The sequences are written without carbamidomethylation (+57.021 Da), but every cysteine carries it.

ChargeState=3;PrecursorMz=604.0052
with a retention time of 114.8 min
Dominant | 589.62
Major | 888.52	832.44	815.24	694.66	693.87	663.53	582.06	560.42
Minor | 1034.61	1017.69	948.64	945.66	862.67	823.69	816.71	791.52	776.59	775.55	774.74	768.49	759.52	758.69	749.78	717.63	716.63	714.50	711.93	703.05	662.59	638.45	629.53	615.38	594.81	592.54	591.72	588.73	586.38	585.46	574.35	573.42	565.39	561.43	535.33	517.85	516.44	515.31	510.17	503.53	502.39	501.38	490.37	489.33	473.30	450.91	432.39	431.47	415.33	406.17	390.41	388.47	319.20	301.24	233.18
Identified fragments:
y3: 388.47
y4: 535.33
y6: 791.52
y7: 862.67
y9: 1034.61
y9++: 517.85
b6: 776.59
b8: 948.64
b11++: 638.45
b12++: 711.93
b13++: 768.49
b14++: 832.44
b9-H2O++: 501.38
b11-H2O++: 629.53
b12-H2O++: 703.05
b14-H2O++: 823.69
y10++ or b10++: 574.35
b5 or y5: 663.53
Sequence: RFLVFLN[Deamidated]GAQQFIQK, 95%
Modified residues: deamidation on N7 | Chemical formula: C86H132N22O21 | Theoretical neutral mass: 1808.9937 Da | Bond coverage: 7 of 14 | Organism: Bacillus subtilis | Neutral mass: 1808.994 Da

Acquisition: The specimen is from Bacillus subtilis subsp. subtilis str. 168. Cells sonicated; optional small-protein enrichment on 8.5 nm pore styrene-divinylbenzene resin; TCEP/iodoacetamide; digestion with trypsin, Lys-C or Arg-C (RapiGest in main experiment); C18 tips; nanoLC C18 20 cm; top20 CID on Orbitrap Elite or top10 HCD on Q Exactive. Recorded for this sample: strain: 168 trp+; material: cells; extract: Lys-C digest; method: LTQ Orbitrap Elite, CID. Peptides were produced with trypsin as the protease. The method of fragmentation was CID. Fragments were measured at unit resolution, so match them within 0.5 m/z.